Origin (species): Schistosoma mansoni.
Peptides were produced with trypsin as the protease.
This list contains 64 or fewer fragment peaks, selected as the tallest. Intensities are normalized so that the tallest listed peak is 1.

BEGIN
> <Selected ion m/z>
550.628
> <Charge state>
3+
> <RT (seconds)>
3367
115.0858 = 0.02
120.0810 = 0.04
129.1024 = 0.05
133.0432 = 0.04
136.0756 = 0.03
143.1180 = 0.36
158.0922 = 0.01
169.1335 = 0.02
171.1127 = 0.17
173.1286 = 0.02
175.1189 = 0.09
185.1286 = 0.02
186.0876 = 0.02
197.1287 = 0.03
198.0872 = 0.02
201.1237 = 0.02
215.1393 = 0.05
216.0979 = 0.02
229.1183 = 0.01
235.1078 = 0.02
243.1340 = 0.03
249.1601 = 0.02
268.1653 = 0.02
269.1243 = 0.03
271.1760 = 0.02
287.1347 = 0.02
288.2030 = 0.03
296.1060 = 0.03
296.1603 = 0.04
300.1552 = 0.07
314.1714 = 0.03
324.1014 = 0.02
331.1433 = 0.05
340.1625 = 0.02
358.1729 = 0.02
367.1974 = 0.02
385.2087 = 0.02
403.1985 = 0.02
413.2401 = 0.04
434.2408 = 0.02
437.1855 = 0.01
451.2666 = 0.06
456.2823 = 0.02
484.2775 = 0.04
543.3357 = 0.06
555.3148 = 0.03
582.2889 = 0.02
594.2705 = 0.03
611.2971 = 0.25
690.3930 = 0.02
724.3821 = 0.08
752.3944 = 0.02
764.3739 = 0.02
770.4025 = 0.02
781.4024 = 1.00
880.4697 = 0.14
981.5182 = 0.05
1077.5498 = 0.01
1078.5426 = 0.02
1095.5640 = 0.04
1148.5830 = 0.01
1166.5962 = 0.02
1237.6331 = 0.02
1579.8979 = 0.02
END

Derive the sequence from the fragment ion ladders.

The precursor, m/z 550.628 with charge state 3+, has neutral mass 1648.862 Da.

Stepping through the y ions from the C-terminus, beginning from water plus a proton (19.018):
y1 175.1189: +156.1011 = R
y2 288.2030: +113.0841 = L/I
y3 451.2666: +163.0636 = Y
y4 611.2971: +160.0305 = C(+57.02)
y5 724.3821: +113.0850 = L/I
y6 781.4024: +57.0203 = G
y7 880.4697: +99.0673 = V
y8 981.5182: +101.0485 = T
y9 1095.5640: +114.0458 = N
y10 1166.5962: +71.0322 = A
y11 1237.6331: +71.0369 = A
What is left from the last y ion to MH+: 412.24 = a stretch that the mass alone does not identify

b series, read from the N-terminus, beginning at a proton (1.007):
b2 171.1127: +170.1054 = a gap (could be A + V, or G + L/I, in either order)
b3 300.1552: +129.0425 = E
b4 413.2401: +113.0849 = L/I
b5 484.2775: +71.0374 = A
b6 555.3148: +71.0373 = A
b8 770.4025: +215.0877 = a gap (could be N + T, or Q + S, in either order)

That gives {170.1054}ELAANTVGLC[Carbamidomethyl]YLR; these steps do not settle the rest. Read L as L or I.

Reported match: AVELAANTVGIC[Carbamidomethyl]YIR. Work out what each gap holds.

Gap 170.1054 -> AV (170.106)
Whole peptide: calculated 1648.861 Da, measured 1648.862.

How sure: almost certain
Matched peaks: {"133.04": "imm C(cam)", "136.08": "imm Y", "143.12": "a2", "158.09": "y1-17", "171.11": "b2", "173.13": "internal TV-28", "175.12": "y1", "185.13": "internal LA", "186.09": "internal AN", "198.09": "internal NT-18", "201.12": "internal TV", "215.14": "internal EL-28", "216.10": "internal NT", "229.12": "internal VE", "243.13": "internal EL", "269.12": "internal ANT-18", "271.18": "y2-17", "287.13": "internal ANT", "288.20": "y2", "296.11": "internal C[Carbamidomethyl]Y-28", "296.16": "internal ELA-18", "300.16": "b3", "314.17": "internal ELA", "324.10": "internal C[Carbamidomethyl]Y", "331.14": "internal GIC[Carbamidomethyl]", "358.17": "internal AANT", "385.21": "internal ELAA", "413.24": "b4", "434.24": "y3-17", "437.19": "internal IC[Carbamidomethyl]Y", "451.27": "y3", "456.28": "a5", "484.28": "b5", "555.31": "b6", "594.27": "y4-17", "611.30": "y4", "724.38": "y5", "752.39": "b8-18", "764.37": "y6-17", "770.40": "b8", "781.40": "y6", "880.47": "y7", "981.52": "y8", "1077.55": "y9-18", "1078.54": "y9-17", "1095.56": "y9", "1148.58": "y10-18", "1166.60": "y10", "1237.63": "y11"}